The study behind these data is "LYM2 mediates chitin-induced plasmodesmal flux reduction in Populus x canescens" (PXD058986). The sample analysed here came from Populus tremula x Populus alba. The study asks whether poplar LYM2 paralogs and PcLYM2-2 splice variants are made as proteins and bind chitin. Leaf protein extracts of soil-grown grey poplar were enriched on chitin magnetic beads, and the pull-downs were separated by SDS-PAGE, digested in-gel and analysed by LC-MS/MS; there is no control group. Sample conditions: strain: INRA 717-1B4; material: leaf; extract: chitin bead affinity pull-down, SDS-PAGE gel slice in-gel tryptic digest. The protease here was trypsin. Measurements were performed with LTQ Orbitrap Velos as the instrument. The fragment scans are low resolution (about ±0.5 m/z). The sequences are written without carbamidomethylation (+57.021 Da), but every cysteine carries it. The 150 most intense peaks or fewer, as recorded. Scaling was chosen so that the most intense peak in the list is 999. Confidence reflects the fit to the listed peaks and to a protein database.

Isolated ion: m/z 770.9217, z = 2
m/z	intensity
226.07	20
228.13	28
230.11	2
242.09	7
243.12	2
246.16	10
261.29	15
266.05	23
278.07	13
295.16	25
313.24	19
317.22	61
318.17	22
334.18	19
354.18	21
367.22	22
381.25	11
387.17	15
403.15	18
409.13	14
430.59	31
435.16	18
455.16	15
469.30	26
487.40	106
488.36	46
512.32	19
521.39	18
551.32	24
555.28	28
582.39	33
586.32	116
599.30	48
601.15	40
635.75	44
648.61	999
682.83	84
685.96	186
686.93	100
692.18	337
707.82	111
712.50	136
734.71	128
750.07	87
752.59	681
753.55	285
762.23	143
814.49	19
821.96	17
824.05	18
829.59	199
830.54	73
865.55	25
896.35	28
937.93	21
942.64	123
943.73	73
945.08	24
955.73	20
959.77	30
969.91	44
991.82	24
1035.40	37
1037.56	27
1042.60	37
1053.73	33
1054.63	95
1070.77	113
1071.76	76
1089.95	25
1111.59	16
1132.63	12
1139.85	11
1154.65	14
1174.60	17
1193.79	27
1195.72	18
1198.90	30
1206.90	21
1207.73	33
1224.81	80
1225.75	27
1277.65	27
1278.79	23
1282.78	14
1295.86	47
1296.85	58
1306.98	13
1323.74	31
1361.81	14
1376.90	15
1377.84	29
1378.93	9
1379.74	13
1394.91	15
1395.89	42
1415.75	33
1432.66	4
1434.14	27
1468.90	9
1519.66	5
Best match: SASPQQLNEVGLAVK (confident, 99%)
PTMs: none | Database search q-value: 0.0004 | Neutral mass: 1539.829 Da | Residues the ladder does not order: S1-A2, N8-E9, G11-L12, A13-K15
Annotated peaks: 317.22 -> y3, 487.40 -> y5, 488.36 -> y5 iso1, 582.39 -> b6-NH3, 586.32 -> y6, 599.30 -> b6, 648.61 -> y12^2, 692.18 -> y13^2, 712.50 -> b7, 762.23 -> parent-H2O^2, 829.59 -> y8, 830.54 -> y8 iso1, 942.64 -> y9, 943.73 -> y9 iso1, 1037.56 -> b10-NH3, 1053.73 -> y10-NH3, 1054.63 -> b10, 1070.77 -> y10, 1071.76 -> y10 iso1, 1198.90 -> y11, 1207.73 -> b12-NH3, 1224.81 -> b12, 1225.75 -> b12 iso1, 1377.84 -> b14-NH3, 1378.93 -> b14-NH3 iso1